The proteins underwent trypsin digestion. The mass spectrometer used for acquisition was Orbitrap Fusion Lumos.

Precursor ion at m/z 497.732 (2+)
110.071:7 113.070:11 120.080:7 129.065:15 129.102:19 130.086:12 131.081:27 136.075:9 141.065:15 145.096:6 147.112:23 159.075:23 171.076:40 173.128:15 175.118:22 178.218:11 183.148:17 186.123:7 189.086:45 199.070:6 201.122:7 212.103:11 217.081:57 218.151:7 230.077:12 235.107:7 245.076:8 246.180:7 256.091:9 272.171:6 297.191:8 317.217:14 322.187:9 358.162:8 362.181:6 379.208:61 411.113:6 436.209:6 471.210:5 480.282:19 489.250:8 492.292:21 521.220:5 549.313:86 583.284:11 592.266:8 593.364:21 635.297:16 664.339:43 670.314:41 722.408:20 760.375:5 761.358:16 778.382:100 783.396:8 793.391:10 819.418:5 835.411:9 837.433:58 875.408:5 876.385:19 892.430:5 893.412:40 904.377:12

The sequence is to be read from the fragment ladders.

A precursor at m/z 497.732 with charge 2+ means a neutral mass of 993.449 Da.

y-ion ladder, read starting at the C-terminus, from H2O plus a proton (19.018):
y1 175.118: +156.100 = R
y2 322.187: +147.069 = F
y3 379.208: +57.021 = G
y4 492.292: +113.084 = L/I
y5 549.313: +57.021 = G
y6 664.339: +115.026 = D
y7 778.382: +114.043 = N
y8 893.412: +115.030 = D
Final y -> MH+: 101.04 = T

The sequence assigned to this spectrum is TDNDGLGFR, and its computed mass is 993.452 Da. These steps cannot tell L from I.

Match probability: 99%
Ions assigned: 175.118 [y1+ +R], 322.187 [y2+ +F], 379.208 [y3+ +G], 492.292 [y4+ +L], 549.313 [y5+ +G], 664.339 [y6+ +D], 778.382 [y7+ +N], 893.412 [y8+ +D], 217.081 [b2+ +TD], 362.181 [y3-NH3+], 760.375 [y7-H2O+], 761.358 [y7-NH3+], 876.385 [y8-NH3+], 199.070 [b2-H2O+], 189.086 [a2+], 230.077 [int DN], 120.080 [immonium F]